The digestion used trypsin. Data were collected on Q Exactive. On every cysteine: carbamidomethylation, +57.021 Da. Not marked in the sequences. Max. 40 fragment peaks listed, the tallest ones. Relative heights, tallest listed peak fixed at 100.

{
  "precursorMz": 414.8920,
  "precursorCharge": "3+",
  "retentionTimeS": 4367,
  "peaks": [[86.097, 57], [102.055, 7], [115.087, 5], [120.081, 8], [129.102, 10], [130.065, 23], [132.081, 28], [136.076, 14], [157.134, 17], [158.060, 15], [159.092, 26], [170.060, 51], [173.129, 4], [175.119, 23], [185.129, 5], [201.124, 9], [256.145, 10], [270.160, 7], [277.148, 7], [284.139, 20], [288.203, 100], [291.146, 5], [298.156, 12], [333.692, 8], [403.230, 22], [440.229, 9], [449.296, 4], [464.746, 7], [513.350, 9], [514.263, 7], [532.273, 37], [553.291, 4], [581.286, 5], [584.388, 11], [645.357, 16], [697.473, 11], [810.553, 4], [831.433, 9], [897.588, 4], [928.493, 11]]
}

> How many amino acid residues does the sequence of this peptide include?
Peptide length = 9 residues.

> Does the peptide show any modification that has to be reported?
None to report.

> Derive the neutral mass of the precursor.
With 1.00728 as the proton mass, (m/z − 1.00728) × 3 = 1241.654 Da.

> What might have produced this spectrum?
WKPWLEDIR (99%)

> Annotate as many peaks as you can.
{"288.20": "y2", "86.10": "imm L/I", "532.27": "y4", "159.09": "imm W", "175.12": "y1", "403.23": "y3", "284.14": "int. PW", "645.36": "y5", "298.16": "b2-NH3", "928.49": "y7", "256.15": "int. PW-CO", "831.43": "y6", "102.06": "imm E", "464.75": "y7(2+)", "514.26": "y4-H2O", "581.29": "b4-NH3", "291.15": "b4-NH3(2+)"}
Likely co-fragmented peptide: ALYSLLAPIKR, charge 3, m/z 415.60; its peaks: b2 185.13, y4 513.35, y5 584.39, y6 697.47, y7 810.55, y8 897.59